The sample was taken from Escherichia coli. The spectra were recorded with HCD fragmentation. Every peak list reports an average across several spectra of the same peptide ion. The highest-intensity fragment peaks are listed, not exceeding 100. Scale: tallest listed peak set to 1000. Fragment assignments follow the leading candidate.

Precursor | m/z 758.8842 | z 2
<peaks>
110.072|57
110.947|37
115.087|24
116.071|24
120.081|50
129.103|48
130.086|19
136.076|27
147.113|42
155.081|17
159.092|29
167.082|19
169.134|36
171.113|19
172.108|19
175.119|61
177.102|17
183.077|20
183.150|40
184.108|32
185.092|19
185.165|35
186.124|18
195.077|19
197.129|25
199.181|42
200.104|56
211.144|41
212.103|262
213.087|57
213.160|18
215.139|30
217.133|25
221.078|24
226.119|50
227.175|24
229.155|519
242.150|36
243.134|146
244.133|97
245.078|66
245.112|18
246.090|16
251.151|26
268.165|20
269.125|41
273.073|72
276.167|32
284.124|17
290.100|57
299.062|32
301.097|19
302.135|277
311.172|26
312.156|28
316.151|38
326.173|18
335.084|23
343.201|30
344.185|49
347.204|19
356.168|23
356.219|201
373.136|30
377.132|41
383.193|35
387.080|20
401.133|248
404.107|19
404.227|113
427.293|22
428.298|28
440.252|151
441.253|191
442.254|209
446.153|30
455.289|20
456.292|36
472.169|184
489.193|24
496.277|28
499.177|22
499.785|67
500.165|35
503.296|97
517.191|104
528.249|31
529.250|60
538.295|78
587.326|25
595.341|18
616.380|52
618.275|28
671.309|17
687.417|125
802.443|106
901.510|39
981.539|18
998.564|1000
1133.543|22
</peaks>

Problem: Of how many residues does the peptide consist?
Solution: The peptide is 15 residues long.

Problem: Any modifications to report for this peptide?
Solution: Modifications to report: none.

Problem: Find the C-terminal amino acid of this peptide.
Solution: Arginine (R).

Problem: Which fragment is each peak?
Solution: 175.119 (y1) | 276.167 (y2) | 312.156 (int(PVD)) | 347.204 (y3) | 383.193 (int(PVDA)) | 404.227 (y4) | 442.254 (y9-H2O^2) | 496.277 (int(PVDAI)) | 499.785 (y10^2) | 503.296 (y5) | 595.341 (int(PVDAIV)) | 616.380 (y6) | 687.417 (y7) | 802.443 (y8) | 901.510 (y9) | 981.539 (y10-NH3) | 998.564 (y10)

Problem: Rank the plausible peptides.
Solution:
1. CIQACPVDAIVGATR: secure, 99%

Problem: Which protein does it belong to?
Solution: Ion-translocating oxidoreductase complex subunit B (rsxB, P77223), residues 123 to 137.